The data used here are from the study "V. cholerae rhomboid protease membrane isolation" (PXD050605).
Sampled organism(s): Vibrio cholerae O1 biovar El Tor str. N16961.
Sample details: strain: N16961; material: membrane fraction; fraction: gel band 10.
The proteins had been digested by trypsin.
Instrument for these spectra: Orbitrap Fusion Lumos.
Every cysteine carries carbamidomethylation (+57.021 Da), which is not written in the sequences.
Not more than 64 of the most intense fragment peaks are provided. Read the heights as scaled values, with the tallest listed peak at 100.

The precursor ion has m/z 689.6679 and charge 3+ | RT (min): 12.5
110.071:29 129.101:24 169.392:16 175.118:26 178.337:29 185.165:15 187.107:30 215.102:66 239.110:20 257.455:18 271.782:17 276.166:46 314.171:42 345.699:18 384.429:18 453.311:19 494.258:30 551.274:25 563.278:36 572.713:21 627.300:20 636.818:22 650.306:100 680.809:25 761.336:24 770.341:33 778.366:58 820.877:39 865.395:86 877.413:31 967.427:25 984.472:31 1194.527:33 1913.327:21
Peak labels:
175.118	y1
276.166	y2
563.278	y5
650.306	y6
778.366	y7
865.395	y8
1194.527	y11
770.341	y14(2+)
820.877	y15(2+)
877.413	y16(2+)
984.472	y18(2+)
215.102	b2
314.171	b3
494.258	b9(2+)
551.274	b10(2+)
761.336	y7-NH3
187.107	a2
110.071	imm(H)
Candidate: VDVITHHANNTSQSASETR 99%
Modifications: none
Calculated mass: 2065.9777 Da
Precursor mass error: +2.0 ppm
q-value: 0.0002
From protein: Methyl-accepting chemotaxis protein (VC_1298, Q9KSF8)
Residues: 493-511
Protein's organism: Vibrio cholerae